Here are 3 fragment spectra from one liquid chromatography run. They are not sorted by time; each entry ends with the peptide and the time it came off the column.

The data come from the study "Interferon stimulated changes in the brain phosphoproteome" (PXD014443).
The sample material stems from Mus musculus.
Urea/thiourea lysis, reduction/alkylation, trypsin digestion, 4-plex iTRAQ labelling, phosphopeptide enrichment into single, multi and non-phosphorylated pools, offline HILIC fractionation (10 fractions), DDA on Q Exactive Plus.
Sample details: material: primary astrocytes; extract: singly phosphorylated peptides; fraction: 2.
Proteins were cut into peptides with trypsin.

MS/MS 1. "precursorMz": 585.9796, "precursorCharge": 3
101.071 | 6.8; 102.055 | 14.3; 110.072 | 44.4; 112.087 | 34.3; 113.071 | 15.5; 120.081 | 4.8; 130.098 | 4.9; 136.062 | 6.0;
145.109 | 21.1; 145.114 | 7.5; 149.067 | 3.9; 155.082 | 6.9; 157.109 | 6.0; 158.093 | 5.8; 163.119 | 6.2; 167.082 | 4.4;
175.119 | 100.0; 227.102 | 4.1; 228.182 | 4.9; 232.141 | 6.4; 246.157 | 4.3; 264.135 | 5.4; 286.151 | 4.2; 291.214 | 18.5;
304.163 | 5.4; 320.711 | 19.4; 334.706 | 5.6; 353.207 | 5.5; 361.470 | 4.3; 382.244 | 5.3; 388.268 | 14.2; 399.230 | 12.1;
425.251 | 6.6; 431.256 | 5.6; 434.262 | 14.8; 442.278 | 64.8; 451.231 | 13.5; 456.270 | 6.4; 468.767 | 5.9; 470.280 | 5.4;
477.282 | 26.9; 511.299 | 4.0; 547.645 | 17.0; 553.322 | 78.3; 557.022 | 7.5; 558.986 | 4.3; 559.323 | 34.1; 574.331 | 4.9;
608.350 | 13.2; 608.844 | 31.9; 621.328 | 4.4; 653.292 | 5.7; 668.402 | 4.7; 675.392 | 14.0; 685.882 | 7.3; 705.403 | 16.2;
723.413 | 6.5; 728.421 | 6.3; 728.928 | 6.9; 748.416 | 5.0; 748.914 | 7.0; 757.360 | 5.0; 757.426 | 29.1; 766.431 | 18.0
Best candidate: (+144.10)-K(+144.10)GGHERPPS(+79.97)PGLR [almost certain, 99%]
Identified fragments: 175.119: y1; 553.322: p-H3PO4+++; 442.278: y4; 110.072: Imm-H; 112.087: Imm-R-NH3; 608.844: b9-H3PO4++; 477.282: b6++; 145.109: tag ion; 705.403: y7-H3PO4; 102.055: Imm-E; 608.350: y6-H3PO4; 399.230: b5++; 685.882: b11-H3PO4++; 155.082: PG internal; 425.251: y4-NH3; 157.109: y1-H2O; 468.767: b6-NH3++; 158.093: y1-NH3; 334.706: b4++; 431.256: y8-H3PO4++; 353.207: y7-H3PO4++; 574.331: b8++; 668.402: b4; 621.328: y12-H3PO4++; 286.151: ER internal; 511.299: y5-H3PO4
Retention time: 43.9 min

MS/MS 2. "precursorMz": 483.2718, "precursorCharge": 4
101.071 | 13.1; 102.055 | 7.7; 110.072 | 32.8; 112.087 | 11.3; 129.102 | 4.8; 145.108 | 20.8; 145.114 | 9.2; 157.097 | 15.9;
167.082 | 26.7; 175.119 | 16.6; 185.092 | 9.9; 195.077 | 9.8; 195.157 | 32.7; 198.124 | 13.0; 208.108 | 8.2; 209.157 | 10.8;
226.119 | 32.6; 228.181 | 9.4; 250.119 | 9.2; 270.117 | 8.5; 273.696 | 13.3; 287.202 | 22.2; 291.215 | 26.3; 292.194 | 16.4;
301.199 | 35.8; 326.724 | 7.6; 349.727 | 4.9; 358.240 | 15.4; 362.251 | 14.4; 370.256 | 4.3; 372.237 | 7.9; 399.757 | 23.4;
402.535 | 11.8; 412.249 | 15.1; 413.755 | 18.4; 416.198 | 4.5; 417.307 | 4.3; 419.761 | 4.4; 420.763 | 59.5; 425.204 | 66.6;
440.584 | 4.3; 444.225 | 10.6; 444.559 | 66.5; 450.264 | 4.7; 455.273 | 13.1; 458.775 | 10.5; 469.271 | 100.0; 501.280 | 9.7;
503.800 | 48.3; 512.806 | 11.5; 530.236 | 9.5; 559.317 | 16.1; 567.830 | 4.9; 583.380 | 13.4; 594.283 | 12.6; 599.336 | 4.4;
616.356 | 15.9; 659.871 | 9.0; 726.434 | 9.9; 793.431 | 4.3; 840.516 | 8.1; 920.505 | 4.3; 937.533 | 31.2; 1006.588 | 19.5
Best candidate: (+144.10)-K(+144.10)PSPQPS(+79.97)PPRQAK(+144.10) [almost certain, 99%]
Identified fragments: 420.763: y6++; 503.800: y8-H3PO4++; 301.199: b3++; 291.215: y1; 145.108: tag ion; 1006.588: y8-H3PO4; 413.755: b5++; 292.194: b3-H2O++; 616.356: y10-H3PO4++; 412.249: y6-NH3++; 362.251: y2; 583.380: b3-H2O; 455.273: y7-H3PO4++; 101.071: Imm-Q; 112.087: Imm-R-NH3; 209.157: b1++; 458.775: p-H3PO4++++; 726.434: y5-NH3; 659.871: y11-H3PO4++; 840.516: y6; 372.237: y5++; 567.830: y9-H3PO4++; 349.727: b4++; 417.307: b1
Retention time: 46.2 min

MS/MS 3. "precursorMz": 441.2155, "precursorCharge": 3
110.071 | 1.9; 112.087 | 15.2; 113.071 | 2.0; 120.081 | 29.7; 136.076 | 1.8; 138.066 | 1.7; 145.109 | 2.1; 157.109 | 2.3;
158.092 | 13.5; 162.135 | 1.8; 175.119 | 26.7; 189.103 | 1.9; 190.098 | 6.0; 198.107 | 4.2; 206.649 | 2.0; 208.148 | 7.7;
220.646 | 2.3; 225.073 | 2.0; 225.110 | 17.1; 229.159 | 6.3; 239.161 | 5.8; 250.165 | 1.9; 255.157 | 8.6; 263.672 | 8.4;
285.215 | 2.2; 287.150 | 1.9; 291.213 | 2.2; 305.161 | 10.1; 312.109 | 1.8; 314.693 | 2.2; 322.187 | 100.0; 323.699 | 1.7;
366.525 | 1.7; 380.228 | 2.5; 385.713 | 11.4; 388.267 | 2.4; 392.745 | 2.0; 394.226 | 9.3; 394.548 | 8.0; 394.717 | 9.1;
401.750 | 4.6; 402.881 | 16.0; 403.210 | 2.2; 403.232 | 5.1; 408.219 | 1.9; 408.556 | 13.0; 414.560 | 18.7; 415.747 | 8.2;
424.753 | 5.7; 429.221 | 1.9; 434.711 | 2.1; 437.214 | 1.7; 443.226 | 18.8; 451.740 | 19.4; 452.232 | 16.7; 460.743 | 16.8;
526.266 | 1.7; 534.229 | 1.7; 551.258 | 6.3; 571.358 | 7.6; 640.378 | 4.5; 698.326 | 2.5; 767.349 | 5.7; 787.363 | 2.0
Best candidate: (+144.10)-RRS(+79.97)FNDFR [almost certain, 99%]
Identified fragments: 322.187: y2; 120.081: Imm-F; 175.119: y1; 451.740: b6-H3PO4++; 112.087: Imm-R-NH3; 158.092: y1-NH3; 408.556: p-H3PO4+++; 305.161: y2-NH3; 394.226: b5-H3PO4++; 263.672: b3-H3PO4++; 551.258: y4; 229.159: b2++; 767.349: y6-H3PO4; 698.326: y5; 220.646: b2-NH3++; 157.109: y1-H2O; 145.109: tag ion; 534.229: y4-NH3; 437.214: y3
Retention time: 53.1 min